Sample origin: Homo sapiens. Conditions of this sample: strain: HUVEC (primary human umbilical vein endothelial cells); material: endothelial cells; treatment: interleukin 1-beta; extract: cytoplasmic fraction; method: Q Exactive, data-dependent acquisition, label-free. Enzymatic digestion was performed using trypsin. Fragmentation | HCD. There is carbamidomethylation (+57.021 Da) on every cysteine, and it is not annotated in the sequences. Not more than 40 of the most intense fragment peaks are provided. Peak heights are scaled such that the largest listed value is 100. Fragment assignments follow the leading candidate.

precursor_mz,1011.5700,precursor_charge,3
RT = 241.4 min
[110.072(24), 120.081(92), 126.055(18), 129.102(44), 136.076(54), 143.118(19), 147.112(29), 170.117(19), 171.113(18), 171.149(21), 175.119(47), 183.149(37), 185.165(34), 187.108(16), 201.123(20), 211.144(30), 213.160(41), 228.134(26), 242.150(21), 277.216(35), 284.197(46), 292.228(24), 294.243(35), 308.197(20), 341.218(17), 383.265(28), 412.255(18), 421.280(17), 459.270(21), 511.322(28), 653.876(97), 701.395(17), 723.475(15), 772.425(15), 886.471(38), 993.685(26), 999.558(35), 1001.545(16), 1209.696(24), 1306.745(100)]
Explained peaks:
ion	m/z
y1	175.12
y4	459.27
y6	701.40
y7	772.43
y8	886.47
y9	999.56
y11	1209.70
y12	1306.75
y12 2+	653.88
b2	213.16
b3	284.20
b4	383.27
b8	723.48
a2	185.17
int. VA-CO	143.12
int. VA	171.11
int. LP-CO	183.15
int. LP	211.14
int. VQ	228.13
int. IGA	242.15
int. LPP	308.20
int. ILN	341.22
int. ILNA	412.26
int. LPPI	421.28
imm(F)	120.08
Likeliest peptide: IVAVIGAVVDVQFDEGLPPILNALEVQGR at M+1 (90%)
Mods: none
Calculated mass: 3030.6754 Da
Matched intensity: 68%
Bonds covered: 12 of 28
Source protein: ATP synthase F(1) complex subunit beta, mitochondrial (ATP5F1B, P06576)
Species: Homo sapiens